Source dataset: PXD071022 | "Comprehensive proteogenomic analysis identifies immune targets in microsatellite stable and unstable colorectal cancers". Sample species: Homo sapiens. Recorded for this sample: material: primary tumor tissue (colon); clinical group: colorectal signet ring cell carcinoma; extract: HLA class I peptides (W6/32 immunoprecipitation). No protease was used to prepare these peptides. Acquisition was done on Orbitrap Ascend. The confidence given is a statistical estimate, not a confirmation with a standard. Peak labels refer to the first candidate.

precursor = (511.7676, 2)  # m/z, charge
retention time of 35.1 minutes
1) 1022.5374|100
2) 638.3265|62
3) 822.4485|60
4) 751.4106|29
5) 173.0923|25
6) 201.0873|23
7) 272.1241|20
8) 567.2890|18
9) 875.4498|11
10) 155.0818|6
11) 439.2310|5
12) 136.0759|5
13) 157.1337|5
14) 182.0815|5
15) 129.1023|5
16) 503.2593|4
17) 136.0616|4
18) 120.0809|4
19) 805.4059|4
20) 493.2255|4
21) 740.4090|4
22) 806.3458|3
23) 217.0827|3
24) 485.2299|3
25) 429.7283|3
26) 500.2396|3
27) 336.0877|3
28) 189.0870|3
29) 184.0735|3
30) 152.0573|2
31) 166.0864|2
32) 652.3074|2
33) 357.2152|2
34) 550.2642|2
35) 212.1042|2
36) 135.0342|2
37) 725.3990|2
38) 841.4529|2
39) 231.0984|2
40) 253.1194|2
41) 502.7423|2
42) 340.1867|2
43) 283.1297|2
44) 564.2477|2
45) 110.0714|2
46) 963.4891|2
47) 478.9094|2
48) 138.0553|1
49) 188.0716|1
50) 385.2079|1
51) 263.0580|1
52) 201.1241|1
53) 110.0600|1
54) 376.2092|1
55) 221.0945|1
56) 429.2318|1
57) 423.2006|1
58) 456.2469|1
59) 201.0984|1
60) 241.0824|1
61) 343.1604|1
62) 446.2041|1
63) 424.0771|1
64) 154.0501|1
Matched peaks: y1+ at 182.0815, y2+ at 283.1297, y3+ at 439.2310, y4+ at 567.2890, y5+ at 638.3265, y6+ at 751.4106, y6++ at 376.2092, y7+ at 822.4485, b2+ at 201.0873, b3+ at 272.1241, b4+ at 385.2079, b5+ at 456.2469, b7+ at 740.4090, b8+ at 841.4529, y4-NH3+ at 550.2642, a2+ at 173.0923, a4+ at 357.2152, precursor-NH3++ at 503.2593, immonium Y at 136.0759
Best match: AEALAQRTY
Posterior probability: 99%
Chemical formula: C44H71N13O15 | Precursor mass error: +1.4 ppm | Backbone bonds with an ion: 7 of 8 | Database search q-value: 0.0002 | Protein: Exportin-T (XPOT, O43592) | Taxon: Homo sapiens | Precursor neutral mass: 1021.521 Da